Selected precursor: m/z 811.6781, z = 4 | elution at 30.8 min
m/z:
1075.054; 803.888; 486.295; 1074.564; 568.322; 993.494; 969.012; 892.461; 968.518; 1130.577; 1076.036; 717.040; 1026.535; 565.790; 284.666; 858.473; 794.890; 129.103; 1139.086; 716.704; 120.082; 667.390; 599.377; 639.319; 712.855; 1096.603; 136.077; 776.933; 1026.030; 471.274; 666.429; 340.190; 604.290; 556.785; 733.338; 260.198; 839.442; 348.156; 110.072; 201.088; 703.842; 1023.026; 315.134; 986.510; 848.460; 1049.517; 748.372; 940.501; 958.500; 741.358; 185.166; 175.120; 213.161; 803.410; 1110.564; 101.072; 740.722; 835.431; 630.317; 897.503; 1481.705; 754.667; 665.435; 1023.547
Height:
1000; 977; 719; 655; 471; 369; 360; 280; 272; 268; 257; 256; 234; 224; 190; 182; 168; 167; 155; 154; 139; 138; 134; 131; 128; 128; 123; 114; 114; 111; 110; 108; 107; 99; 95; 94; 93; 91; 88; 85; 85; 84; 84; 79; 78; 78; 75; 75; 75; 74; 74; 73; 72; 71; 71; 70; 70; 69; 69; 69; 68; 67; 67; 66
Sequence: EGKLLLGGEAGAPDGYYVRPTIFGDVPPQAR
Estimated confidence: probable
Modifications: none
Elemental formula: C147H227N39O44
Monoisotopic mass: 3242.6724 Da
Cleavages seen: 12 of 30
Measured neutral mass: 3242.683 Da
Labelled peaks: y19^2 1074.564; y5 568.322; y17^2 M+1 969.012; y17^2 968.518; y19^3 M+1 717.040; y18^2 M+1 1026.535; y5^2 284.666; y15^2 858.473; y19^3 716.704; F immonium 120.082; y6 667.390; b12 1096.603; Y immonium 136.077; y14^2 776.933; y18^2 1026.030; y4 471.274; y8 839.442; internal GGEA 315.134; y9 986.510; y1 175.120; Q immonium 101.072; b9 897.503

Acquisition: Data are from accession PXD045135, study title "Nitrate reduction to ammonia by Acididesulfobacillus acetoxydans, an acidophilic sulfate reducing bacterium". This one is from Acididesulfobacillus acetoxydans. The enzyme used for digestion was trypsin. Mass spectrometer Orbitrap Exploris 480, fragmentation HCD.